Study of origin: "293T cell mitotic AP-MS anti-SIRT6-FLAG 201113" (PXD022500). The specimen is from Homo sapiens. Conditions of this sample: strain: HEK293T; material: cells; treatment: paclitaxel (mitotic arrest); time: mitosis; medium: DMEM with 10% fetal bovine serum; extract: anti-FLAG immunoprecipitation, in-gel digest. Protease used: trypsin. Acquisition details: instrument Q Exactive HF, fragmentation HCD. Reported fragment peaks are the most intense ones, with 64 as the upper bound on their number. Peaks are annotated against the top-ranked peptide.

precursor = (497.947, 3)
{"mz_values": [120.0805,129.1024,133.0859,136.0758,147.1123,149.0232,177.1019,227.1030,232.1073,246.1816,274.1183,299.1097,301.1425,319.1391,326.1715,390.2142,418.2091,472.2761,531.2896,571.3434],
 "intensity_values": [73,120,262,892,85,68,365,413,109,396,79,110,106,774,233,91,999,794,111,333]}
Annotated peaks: b3 = 418.2091, Y immonium = 136.0758, y4 = 472.2761, b2 = 319.1391, internal PE = 227.1030, y2 = 246.1816, a1 = 177.1019, y5 = 571.3434, internal VPE = 326.1715, y1-H2O = 129.1024, b4 = 531.2896, a3 = 390.2142, y1 = 147.1123, F immonium = 120.0805
Sequence: (cam)-FNVLQYVVPEVK
Estimated confidence: fair
Neutral mass: 1490.819 Da